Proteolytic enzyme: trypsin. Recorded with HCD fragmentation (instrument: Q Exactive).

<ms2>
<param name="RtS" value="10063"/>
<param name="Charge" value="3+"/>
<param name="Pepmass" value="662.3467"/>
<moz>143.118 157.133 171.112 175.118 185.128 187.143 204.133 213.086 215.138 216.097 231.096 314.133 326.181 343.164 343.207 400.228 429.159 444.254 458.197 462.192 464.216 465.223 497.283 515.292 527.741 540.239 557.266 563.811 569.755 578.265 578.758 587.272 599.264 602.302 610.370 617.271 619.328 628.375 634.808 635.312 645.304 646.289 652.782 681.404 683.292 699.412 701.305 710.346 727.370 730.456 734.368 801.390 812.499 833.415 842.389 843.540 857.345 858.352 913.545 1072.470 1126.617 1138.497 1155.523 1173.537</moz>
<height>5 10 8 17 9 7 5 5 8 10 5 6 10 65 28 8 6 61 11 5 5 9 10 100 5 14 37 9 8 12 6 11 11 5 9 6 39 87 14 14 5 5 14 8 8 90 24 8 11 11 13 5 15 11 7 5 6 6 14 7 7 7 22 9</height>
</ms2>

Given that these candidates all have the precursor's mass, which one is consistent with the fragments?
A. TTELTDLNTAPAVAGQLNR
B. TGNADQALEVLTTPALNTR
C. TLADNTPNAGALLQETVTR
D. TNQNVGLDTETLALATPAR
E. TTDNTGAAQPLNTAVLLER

D - TNQNVGLDTETLALATPAR.

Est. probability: 99%
Peak annotations:
m/z 175.118: y1 +R
m/z 343.207: y3 +PA
m/z 444.254: y4 +T
m/z 515.292: y5 +A
m/z 628.375: y6 +L
m/z 699.412: y7 +A
m/z 812.499: y8 +L
m/z 913.545: y9 +T
m/z 216.097: b2 +TN
m/z 458.197: b4 +QN
m/z 557.266: b5 +V
m/z 727.370: b7 +GL
m/z 842.389: b8 +D
m/z 1173.537: b11 +TET
m/z 326.181: y3-NH3
m/z 497.283: y5-H2O
m/z 610.370: y6-H2O
m/z 681.404: y7-H2O
m/z 563.811: y11-NH3++
m/z 540.239: b5-NH3
m/z 710.346: b7-NH3
m/z 1155.523: b11-H2O
m/z 143.118: GL-CO internal
m/z 157.133: LA-CO internal
m/z 171.112: GL internal
m/z 185.128: LA internal
m/z 187.143: TL-CO internal
m/z 213.086: TE-H2O internal
m/z 215.138: TL internal
m/z 231.096: TE internal